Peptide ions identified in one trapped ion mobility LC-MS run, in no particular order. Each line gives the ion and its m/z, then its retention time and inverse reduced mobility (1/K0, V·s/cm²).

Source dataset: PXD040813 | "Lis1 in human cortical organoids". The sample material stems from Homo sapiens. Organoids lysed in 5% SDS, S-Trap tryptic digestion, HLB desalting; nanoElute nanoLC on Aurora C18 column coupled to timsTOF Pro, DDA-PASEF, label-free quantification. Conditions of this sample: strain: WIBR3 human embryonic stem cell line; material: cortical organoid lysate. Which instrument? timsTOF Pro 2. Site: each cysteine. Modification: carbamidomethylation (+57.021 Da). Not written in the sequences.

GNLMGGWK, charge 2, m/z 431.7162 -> 1/K0 0.747, RT 31.3 min
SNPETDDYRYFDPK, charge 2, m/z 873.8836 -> 1/K0 1.048, RT 35.5 min
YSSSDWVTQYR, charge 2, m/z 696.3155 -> 1/K0 0.938, RT 40.2 min
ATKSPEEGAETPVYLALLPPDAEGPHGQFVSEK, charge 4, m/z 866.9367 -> 1/K0 1.017, RT 63.4 min
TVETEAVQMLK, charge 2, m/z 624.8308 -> 1/K0 0.909, RT 46.1 min
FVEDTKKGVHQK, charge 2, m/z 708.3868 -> 1/K0 0.973, RT 3.7 min
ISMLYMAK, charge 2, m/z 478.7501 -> 1/K0 0.792, RT 42.5 min
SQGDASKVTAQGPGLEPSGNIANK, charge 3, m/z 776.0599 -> 1/K0 0.883, RT 30.4 min
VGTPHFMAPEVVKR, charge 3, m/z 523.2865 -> 1/K0 0.789, RT 33.3 min
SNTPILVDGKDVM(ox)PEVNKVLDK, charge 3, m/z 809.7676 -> 1/K0 0.996, RT 51.3 min
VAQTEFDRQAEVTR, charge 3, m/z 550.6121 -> 1/K0 0.757, RT 20.6 min
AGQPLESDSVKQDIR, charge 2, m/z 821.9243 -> 1/K0 0.989, RT 23.8 min
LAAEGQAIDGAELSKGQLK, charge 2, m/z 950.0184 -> 1/K0 1.176, RT 38.1 min
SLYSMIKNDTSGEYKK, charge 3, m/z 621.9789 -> 1/K0 0.870, RT 40.3 min
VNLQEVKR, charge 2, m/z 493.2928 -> 1/K0 0.830, RT 11.0 min
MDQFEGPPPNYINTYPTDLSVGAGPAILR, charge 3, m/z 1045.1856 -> 1/K0 1.102, RT 78.6 min
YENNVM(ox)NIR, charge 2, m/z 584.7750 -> 1/K0 0.897, RT 15.5 min
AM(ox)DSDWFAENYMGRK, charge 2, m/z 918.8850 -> 1/K0 1.102, RT 47.3 min
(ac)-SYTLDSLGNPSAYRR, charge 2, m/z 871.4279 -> 1/K0 1.084, RT 52.7 min
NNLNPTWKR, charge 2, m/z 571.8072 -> 1/K0 0.876, RT 14.1 min
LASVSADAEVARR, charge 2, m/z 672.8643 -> 1/K0 0.972, RT 19.5 min
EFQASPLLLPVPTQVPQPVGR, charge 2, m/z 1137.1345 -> 1/K0 1.215, RT 78.6 min